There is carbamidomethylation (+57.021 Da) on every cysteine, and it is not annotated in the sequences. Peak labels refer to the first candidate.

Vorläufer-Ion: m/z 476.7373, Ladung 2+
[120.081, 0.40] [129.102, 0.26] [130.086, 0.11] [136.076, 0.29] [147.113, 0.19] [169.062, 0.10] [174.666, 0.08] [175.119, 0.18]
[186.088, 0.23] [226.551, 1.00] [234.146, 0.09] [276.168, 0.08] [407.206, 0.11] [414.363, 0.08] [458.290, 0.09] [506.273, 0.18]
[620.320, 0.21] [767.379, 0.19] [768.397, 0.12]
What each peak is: 175.119 -> y1; 276.168 -> y2; 407.206 -> y3; 506.273 -> y4; 620.320 -> y5; 767.379 -> y6; 186.088 -> b2; 169.062 -> b2-17; 120.081 -> Imm-F
Putative peptide: ANFNVMTR (99%)
Intensity explained: 42%; Backbone bonds with an ion: 6 of 7; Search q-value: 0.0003; Neutral mass: 951.460 Da; Order not shown by the fragments: A1-N2

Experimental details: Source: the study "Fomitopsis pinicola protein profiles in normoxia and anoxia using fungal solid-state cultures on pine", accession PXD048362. The biological source of the sample is Fomitopsis pinicola. Protease for the digest: trypsin. Instrument of acquisition: Orbitrap Exploris 480.